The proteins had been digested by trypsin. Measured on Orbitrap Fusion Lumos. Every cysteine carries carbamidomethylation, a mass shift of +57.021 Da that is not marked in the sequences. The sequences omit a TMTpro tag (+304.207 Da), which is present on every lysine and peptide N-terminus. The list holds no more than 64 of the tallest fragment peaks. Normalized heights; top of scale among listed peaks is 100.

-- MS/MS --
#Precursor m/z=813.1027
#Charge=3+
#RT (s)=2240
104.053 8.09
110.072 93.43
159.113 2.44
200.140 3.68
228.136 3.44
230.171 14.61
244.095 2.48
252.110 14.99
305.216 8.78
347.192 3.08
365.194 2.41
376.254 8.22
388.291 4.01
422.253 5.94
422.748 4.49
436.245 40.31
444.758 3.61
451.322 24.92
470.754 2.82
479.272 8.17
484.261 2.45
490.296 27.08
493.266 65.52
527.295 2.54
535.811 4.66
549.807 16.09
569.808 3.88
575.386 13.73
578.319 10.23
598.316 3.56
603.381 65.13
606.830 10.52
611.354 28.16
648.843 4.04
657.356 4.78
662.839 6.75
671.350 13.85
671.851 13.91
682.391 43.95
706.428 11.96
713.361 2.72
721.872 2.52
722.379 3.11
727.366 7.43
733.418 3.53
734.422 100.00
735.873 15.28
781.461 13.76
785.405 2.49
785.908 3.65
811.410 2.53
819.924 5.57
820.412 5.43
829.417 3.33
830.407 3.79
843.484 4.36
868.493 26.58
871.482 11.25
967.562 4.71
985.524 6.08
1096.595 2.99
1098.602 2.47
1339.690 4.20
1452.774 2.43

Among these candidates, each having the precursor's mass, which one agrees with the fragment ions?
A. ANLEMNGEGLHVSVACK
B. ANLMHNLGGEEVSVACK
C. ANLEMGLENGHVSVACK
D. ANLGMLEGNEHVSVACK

The peptide is ANLMHNLGGEEVSVACK (B). In terms of matched b and y ions, the counts are 11 for A, 24 for B, 11 for C and 11 for D.

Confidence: 0.99
Labelled peaks: immonium M at 104.053; immonium H at 110.072; int NL-CO at 200.140; int NL at 228.136; int GGE at 244.095; int HN at 252.110; intact tag at 305.216; int HNL at 365.194; b_1 at 376.254; b_5++ at 436.245; y_1 at 451.322; b_6-H2O++ at 484.261; b_2 at 490.296; b_6++ at 493.266; b_7++ at 549.807; b_8-NH3++ at 569.808; a_3 at 575.386; b_8++ at 578.319; b_9-NH3++ at 598.316; b_3 at 603.381; b_9++ at 606.830; y_2 at 611.354; b_10-NH3++ at 662.839; b_10++ at 671.350; b_10++ iso1 at 671.851; y_3 at 682.391; a_4 at 706.428; b_11-NH3++ at 727.366; b_4 at 734.422; b_11++ at 735.873; y_4 at 781.461; b_12++ at 785.405; b_12++ iso1 at 785.908; b_13-H2O++ at 819.924; b_13-NH3++ at 820.412; a_5 at 843.484; y_5 at 868.493; b_5 at 871.482; y_6 at 967.562; b_6 at 985.524; y_7 at 1096.595; b_7 at 1098.602; y_10 at 1339.690; y_11 at 1452.774